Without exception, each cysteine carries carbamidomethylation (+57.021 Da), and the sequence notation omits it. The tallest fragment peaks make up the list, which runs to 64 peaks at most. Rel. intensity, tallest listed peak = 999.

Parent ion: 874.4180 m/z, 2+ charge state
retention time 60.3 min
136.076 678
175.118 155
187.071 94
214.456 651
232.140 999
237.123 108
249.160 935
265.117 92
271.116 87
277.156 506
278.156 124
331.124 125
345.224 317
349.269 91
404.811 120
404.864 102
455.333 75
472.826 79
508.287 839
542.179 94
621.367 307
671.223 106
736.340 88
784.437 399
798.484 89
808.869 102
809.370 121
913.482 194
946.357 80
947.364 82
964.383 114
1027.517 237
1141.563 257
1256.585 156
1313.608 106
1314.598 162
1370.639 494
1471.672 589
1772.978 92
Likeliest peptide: IYTGGDNNEYIYIGR
Assignment confidence: 0.99
Mods: none
Chemical formula: C78H114N20O26
Precursor mass error: +0.1 ppm
Cleavages seen: 13 of 14
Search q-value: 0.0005
From protein: Accumulation of dyads protein 2 (ADY2, P25613)
Residues: 45-59
Protein's organism: Saccharomyces cerevisiae
Neutral mass: 1746.821 Da
Residues the ladder does not order: I1-Y2
Ion assignments: y2 at 232.140; a2 at 249.160; y4 at 508.287; immonium Y at 136.076; y13 at 1471.672; b2 at 277.156; y12 at 1370.639; y6 at 784.437; y3 at 345.224; y5 at 621.367; y9 at 1141.563; y8 at 1027.517; y7 at 913.482; y10 at 1256.585; y1 at 175.118; int TGGD at 331.124; y14-NH3²⁺ at 809.370; b9 at 964.383; int YT-CO at 237.123; y11 at 1313.608; y14-H2O²⁺ at 808.869; int YT at 265.117; y13²⁺ at 736.340; b9-NH3 at 947.364

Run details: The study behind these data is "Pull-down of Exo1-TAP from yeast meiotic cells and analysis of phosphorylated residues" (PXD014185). Source organism: Saccharomyces cerevisiae. The protease here was trypsin. For these measurements the instrument was Q Exactive HF-X and fragmentation was done by HCD.